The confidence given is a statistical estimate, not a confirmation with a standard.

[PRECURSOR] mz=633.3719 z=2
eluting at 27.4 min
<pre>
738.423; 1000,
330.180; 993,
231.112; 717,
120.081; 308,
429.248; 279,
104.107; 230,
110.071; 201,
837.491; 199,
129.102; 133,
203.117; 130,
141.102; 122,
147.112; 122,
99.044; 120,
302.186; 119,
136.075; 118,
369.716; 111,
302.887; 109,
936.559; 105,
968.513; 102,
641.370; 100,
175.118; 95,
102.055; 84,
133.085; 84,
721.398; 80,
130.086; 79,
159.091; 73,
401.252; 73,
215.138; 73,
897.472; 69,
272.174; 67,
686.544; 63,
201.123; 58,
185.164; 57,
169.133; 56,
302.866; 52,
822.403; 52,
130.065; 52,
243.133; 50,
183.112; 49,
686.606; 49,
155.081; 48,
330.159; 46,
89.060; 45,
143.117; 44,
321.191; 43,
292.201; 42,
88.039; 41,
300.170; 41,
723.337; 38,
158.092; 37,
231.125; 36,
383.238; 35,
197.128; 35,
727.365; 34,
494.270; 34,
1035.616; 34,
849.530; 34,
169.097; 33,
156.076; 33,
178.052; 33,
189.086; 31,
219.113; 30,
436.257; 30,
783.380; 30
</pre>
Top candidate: (+26)-FGVVVPPAVAGAR
Conf.: 0.85
From protein: Laforin (Epm2a, Q9WUA5); Taxon: Mus musculus; Observed mass: 1264.729 Da; Residues whose order the peaks leave open: F1-G2, P7-A12
Assignments: imm. F = 120.081 | internal PA-CO = 141.102 | y1-NH3 = 158.092 | internal PA = 169.097 | internal VP-CO = 169.133 | y1 = 175.118 | internal VP = 197.128 | a2 = 203.117 | b2 = 231.112 | a3 = 302.186 | y7^2 = 321.191 | b3 = 330.180 | y8^2 = 369.716 | a4 = 401.252 | b4 = 429.248 | internal PPAVA = 436.257 | y7 = 641.370 | y8-NH3 = 721.398 | y8 = 738.423 | y9 = 837.491 | y10 = 936.559

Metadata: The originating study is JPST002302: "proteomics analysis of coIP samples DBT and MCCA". Sampled organism(s): Mus musculus. Protease: trypsin. Acquisition: HCD on Q Exactive.